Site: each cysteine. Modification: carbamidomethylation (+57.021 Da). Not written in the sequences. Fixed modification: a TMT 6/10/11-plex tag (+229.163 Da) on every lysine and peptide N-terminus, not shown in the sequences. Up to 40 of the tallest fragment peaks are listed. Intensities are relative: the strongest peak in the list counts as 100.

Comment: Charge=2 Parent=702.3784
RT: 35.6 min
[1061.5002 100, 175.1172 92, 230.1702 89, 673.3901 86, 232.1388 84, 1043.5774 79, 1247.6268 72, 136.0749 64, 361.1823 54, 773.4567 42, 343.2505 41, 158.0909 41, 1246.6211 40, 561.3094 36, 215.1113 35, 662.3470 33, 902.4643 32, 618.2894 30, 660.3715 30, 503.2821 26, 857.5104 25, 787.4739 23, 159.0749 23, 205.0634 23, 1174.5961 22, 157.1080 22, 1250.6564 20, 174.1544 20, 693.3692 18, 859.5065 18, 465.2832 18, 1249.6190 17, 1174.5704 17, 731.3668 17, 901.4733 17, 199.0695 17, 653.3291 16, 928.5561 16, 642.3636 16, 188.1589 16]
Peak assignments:
| m/z | ion |
|---|---|
| 157.1080 | y1-18 |
| 158.0909 | y1-17 |
| 175.1172 | y1 |
| 215.1113 | y2-17 |
| 230.1702 | tag ion |
| 232.1388 | y2 |
| 343.2505 | b1 |
| 361.1823 | y3 |
| 503.2821 | b2 |
| 618.2894 | y6 |
| 673.3901 | b4 |
| 693.3692 | parent-18^2 |
| 731.3668 | y7 |
| 857.5104 | b6 |
| 901.4733 | y9 |
| 928.5561 | b7 |
| 1043.5774 | b8 |
| 1061.5002 | y10 |
First choice: ICGIIAADEGR
Chance of being right: 80%
Next best: ICGLIAADEGR, 15%
Observed mass: 1402.742 Da

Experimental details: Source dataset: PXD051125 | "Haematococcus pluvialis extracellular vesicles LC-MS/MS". Conditions of this sample: organism: Haematococcus pluvialis; material: extracellular vesicles from culture medium; treatment: high light (350 µmol/m2/s) and sodium acetate (45 mM) stress; extract: exosome protein extraction kit, tryptic peptides; method: TMT labelling, HPLC fractionation, LC-MS/MS. Digestion enzyme: trypsin.